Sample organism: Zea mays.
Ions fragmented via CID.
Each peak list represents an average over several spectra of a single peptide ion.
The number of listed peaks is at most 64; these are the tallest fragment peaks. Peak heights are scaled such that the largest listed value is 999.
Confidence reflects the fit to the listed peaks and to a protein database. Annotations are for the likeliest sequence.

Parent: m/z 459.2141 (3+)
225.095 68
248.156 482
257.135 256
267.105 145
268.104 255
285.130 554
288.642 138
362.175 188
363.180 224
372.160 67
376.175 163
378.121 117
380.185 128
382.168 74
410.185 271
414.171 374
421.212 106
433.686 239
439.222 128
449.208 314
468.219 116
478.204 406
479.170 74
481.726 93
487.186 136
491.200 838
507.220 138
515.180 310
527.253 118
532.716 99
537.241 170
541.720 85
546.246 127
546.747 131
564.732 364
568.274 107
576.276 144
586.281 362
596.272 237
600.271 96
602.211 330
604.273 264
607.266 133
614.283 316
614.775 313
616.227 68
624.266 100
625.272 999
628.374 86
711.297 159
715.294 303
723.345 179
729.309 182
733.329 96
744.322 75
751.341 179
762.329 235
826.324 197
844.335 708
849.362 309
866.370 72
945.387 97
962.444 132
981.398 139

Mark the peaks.
625.272 = y5; 285.130 = b2; 248.156 = y2; 478.204 = y4; 414.171 = b3; 564.732 = b9^2+; 586.281 = a5; 614.283 = b5; 614.775 = y10^2+; 515.180 = int. HFDD; 849.362 = y7; 410.185 = y10^3+; 257.135 = a2; 596.272 = b5-H2O; 762.329 = y6; 363.180 = y3; 362.175 = int. HEL-H2O; 723.345 = a6; 751.341 = b6; 537.241 = y9-H2O^2+; 376.175 = b6^2+; 267.105 = int. HE; 507.220 = b8^2+; 487.186 = int. SHFD; 607.266 = y5-H2O; 962.444 = y8; 546.747 = y9^2+ 13C; 380.185 = int. HEL; 546.246 = y9^2+; 527.253 = b4; 378.121 = int. FDD; 733.329 = b6-H2O; 481.726 = y8^2+; 744.322 = y6-H2O; 479.170 = int. FDDT; 225.095 = int. SH; 372.160 = int. SHF

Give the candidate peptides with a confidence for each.
FHELSHFDDTK (0.99)